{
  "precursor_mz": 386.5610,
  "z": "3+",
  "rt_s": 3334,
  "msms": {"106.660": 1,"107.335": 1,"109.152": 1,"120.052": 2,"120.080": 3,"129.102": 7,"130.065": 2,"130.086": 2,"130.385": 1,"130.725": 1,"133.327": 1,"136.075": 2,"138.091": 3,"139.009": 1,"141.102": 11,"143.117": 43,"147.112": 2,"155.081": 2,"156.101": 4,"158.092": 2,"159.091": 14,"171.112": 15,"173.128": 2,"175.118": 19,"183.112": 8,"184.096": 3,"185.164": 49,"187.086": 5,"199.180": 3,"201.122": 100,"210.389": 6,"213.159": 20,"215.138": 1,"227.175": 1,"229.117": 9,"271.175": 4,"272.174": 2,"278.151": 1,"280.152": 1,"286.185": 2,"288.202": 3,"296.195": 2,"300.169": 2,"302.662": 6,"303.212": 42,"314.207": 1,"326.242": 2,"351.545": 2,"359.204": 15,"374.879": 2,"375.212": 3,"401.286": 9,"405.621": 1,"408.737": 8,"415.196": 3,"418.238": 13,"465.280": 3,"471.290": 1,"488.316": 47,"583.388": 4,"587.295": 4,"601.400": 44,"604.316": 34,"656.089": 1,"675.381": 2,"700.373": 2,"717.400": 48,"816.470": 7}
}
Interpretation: DLLVLWDKR
Estimated probability: 0.99
Competing matches: none close
Modifications: none
Molecular formula: C54H88N14O14
Precursor error: +0.6 ppm
Share of listed intensity explained: 61%
Cleavages seen: 7 of 8
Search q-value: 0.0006
Observed mass: 1156.661 Da
Fragment assignments: 158.092: y1-NH3; 159.091: W immonium; 175.118: y1; 185.164: int(LV-CO); 199.180: int(LL-CO); 201.122: a2; 213.159: int(LV); 227.175: int(LL); 229.117: b2; 272.174: int(LW-CO); 286.185: y2-NH3; 300.169: int(LW); 302.662: y4 2+; 303.212: y2; 314.207: a3; 326.242: int(LLV); 359.204: y5 2+; 408.737: y6 2+; 415.196: int(LWD); 418.238: y3; 465.280: y7 2+; 587.295: y4-NH3; 604.316: y4; 700.373: y5-NH3; 717.400: y5; 816.470: y6

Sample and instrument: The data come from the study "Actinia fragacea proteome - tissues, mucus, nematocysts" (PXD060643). This one is from Actinia fragacea. The sample: extract: SDT buffer protein extract, trypsin digest. Proteolysis was carried out with trypsin. Mass spectrometer used: Q Exactive HF.